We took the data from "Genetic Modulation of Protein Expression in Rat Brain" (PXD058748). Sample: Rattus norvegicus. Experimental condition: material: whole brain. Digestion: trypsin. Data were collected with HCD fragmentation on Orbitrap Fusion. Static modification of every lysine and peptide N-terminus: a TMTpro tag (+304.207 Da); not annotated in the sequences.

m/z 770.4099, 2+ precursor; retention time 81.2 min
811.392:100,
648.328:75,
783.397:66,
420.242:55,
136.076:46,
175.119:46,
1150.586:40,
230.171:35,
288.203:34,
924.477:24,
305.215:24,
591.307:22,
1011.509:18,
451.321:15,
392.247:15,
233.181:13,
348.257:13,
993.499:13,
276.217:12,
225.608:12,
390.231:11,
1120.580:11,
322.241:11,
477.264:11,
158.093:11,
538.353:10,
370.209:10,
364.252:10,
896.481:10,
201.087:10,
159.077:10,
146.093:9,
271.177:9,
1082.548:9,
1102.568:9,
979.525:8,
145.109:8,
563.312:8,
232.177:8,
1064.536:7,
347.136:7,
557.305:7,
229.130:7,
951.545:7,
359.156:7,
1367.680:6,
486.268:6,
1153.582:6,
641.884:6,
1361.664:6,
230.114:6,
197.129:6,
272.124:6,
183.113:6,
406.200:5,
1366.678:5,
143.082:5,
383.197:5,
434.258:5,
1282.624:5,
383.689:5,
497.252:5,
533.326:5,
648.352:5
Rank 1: DGNGFVSAAELR
Confidence: almost certain
PTMs: only the fixed ones
Calculated monoisotopic mass: 1538.8014 Da
Mass error: +2.5 ppm
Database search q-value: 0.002
Protein's organism: Rattus norvegicus
Measured neutral mass: 1538.805 Da
Residues whose order the peaks leave open: F5-E10
Ions assigned: 158.09 [y1-NH3]; 175.12 [y1]; 230.11 [internal SAA]; 271.18 [y2-NH3]; 272.12 [internal AAE]; 288.20 [y2]; 305.22 [intact tag]; 359.16 [internal SAAE]; 392.25 [a1]; 420.24 [b1]; 477.26 [b2]; 563.31 [a3]; 591.31 [b3]; 648.33 [b4]; 1102.57 [y11-H2O]; 1120.58 [y11]